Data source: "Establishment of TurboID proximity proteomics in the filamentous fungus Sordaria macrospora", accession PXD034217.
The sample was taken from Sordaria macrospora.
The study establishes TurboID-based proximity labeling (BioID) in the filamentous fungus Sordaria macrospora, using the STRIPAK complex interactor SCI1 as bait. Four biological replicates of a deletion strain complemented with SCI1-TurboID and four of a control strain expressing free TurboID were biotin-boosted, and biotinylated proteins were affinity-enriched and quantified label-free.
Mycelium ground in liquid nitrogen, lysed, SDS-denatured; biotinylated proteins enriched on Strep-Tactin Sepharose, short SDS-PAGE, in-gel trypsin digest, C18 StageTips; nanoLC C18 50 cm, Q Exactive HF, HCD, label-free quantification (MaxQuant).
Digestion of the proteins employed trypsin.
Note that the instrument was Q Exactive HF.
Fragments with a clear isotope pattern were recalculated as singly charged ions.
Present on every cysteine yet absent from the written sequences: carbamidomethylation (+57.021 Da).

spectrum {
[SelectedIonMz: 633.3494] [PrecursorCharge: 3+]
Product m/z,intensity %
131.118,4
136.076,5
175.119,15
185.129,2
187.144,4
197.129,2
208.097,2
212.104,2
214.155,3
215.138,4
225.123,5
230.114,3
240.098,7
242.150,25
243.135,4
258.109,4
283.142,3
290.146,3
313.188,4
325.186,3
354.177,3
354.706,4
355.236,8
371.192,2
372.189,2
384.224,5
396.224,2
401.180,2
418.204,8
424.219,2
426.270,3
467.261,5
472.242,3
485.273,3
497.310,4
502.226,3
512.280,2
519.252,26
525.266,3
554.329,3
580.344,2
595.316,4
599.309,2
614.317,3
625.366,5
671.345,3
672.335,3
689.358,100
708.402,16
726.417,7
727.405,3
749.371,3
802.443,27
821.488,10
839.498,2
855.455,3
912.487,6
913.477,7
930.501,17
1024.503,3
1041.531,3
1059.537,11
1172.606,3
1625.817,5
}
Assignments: 175.119 [y1] | 185.129 [internal IA] | 187.144 [internal TL-CO] | 197.129 [internal TL-H2O] | 212.104 [internal TQ-H2O] | 214.155 [a2] | 215.138 [internal TL] | 225.123 [b2-NH3] | 230.114 [internal TQ] | 240.098 [internal EQ-H2O] | 242.150 [b2] | 243.135 [internal LE] | 258.109 [internal EQ] | 290.146 [y2] | 313.188 [internal QIA] | 355.236 [b3] | 371.192 [internal LEQ] | 384.224 [internal QIAA] | 401.180 [y3-NH3] | 418.204 [y3] | 426.270 [b4] | 472.242 [internal TLEQ] | 497.310 [b5] | 502.226 [y4-NH3] | 519.252 [y4] | 554.329 [b6] | 625.366 [b7] | 671.345 [y6-H2O] | 672.335 [y6-NH3] | 689.358 [y6] | 708.402 [b8-H2O] | 726.417 [b8] | 802.443 [y7] | 821.488 [b9-H2O] | 839.498 [b9] | 912.487 [y8-H2O] | 913.477 [y8-NH3] | 930.501 [y8] | 1041.531 [y9-H2O] | 1059.537 [y9]
Top hit: IQIAAGATLEQLGLTQDR
Confidence: confident
Modified residues: none | Error: -0.3 ppm | Intensity explained: 83% | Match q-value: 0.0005 | Taxon: Sordaria macrospora | Observed mass: 1897.026 Da | Termini: one end was not made by the enzyme | Order not shown by the fragments: I1-Q2, G13-L14